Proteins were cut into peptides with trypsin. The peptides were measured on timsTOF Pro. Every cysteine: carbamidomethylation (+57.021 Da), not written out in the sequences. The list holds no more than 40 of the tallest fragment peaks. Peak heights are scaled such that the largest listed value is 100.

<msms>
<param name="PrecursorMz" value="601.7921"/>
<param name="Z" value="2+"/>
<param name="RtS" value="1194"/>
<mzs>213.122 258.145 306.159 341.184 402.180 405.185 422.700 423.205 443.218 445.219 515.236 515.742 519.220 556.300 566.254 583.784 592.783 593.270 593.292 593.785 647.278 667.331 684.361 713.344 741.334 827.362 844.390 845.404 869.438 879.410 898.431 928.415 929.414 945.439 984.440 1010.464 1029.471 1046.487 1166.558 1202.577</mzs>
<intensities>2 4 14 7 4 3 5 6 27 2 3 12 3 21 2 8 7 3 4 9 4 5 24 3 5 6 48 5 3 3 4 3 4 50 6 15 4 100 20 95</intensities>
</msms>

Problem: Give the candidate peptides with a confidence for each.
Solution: GVTTCQLHMR
Est. probability: 0.99

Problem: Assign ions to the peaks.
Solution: b3 258.145, y2 306.159, b4-H2O 341.184, int. CQL 402.180, y6^2 422.700, y3 443.218, y8-NH3^2 515.236, b5 519.220, y4 556.300, prec-H2O^2 592.783, b6 647.278, y5-NH3 667.331, y5 684.361, y6-NH3 827.362, y6 844.390, b8-H2O 879.410, y7-NH3 928.415, y7-NH3 13C 929.414, y7 945.439, y8 1046.487, prec 1202.577

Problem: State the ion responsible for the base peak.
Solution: m/z 1046.487 is identified as y8, representing the last 8 residues (TTCQLHMR), charge 1+.

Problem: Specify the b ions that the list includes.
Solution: b3, b5 and b6.